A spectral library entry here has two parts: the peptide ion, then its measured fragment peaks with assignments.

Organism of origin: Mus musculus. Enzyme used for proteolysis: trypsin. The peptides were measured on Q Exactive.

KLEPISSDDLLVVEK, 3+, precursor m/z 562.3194
129.103		381 (y1-18)
130.087		155 (y1-17)
136.076		238
141.103		219
147.113		299 (y1)
169.098		156
175.120		184
183.150		297 (internal PI-28)
185.165		117 (internal LV-28)
201.124		177 (internal IS)
203.067		111 (internal SD)
211.145		159 (internal PI)
213.160		157 (internal LV)
229.119		153 (internal DL)
240.134		123
249.160		167
258.145		401 (y2-18)
269.161		291
276.156		388 (y2)
277.189		122
318.094		112 (internal SDD)
342.204		136 (internal DLL)
352.198		161
353.220		190 (b3-18)
369.225		542
371.230		446 (b3)
375.225		543 (y3)
405.125		113 (internal SSDD)
440.259		208
441.270		157 (internal DLLV)
468.283		289 (b4)
474.293		569 (y4)
537.316		1000
581.367		320 (b5)
587.377		523 (y5)
615.262		130 (internal PISSDD)
700.461		136 (y6)
815.491		119 (y7)
985.488		314 (b9)
1098.569		127 (b10)
Posterior probability: 0.99